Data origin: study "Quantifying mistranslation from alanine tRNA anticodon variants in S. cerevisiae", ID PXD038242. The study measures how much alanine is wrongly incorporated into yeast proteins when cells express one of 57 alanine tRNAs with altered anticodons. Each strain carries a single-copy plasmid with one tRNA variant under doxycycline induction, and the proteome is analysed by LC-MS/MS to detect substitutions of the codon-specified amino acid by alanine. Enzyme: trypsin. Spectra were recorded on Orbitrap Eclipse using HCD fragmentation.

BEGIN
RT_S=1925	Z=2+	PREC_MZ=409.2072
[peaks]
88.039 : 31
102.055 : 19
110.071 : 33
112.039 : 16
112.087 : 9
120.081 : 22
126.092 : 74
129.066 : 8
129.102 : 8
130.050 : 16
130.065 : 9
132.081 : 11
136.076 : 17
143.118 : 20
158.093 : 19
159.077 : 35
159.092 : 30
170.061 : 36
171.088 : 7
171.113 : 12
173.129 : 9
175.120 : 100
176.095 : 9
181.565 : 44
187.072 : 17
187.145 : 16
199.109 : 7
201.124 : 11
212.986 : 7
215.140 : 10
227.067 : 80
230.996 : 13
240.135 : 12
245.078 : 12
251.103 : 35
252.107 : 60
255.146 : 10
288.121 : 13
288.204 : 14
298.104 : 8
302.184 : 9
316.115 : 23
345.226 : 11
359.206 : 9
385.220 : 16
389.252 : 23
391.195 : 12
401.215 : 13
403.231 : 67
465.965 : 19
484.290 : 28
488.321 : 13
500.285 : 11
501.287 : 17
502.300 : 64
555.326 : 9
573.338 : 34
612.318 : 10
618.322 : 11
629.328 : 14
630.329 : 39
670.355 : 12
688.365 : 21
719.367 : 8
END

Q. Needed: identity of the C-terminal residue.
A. Arginine, symbol R.

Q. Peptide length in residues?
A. It has 7 residues.

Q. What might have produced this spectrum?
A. EVGEDIR - 95%

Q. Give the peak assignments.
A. 175.12 [y1] | 288.20 [y2] | 403.23 [y3] | 688.37 [y6] | 158.09 [y1-NH3] | 385.22 [y3-H2O] | 670.36 [y6-H2O] | 102.06 [a1] | 201.12 [a2] | 88.04 [D immonium] | 112.09 [R-NH3 immonium]

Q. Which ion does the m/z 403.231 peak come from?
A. The ion y3 accounts for m/z 403.231: the last 3 residues (DIR), charge 1+.

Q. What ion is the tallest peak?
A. That peak, m/z 175.120, is y1: the last residue (R), charge 1+.

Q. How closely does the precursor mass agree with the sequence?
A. m/z calculated: 409.2061. Resulting error: +2.6 ppm.

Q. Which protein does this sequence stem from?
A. Pheromone-regulated membrane protein 5 (PRM5, P40476), residues 254 to 260.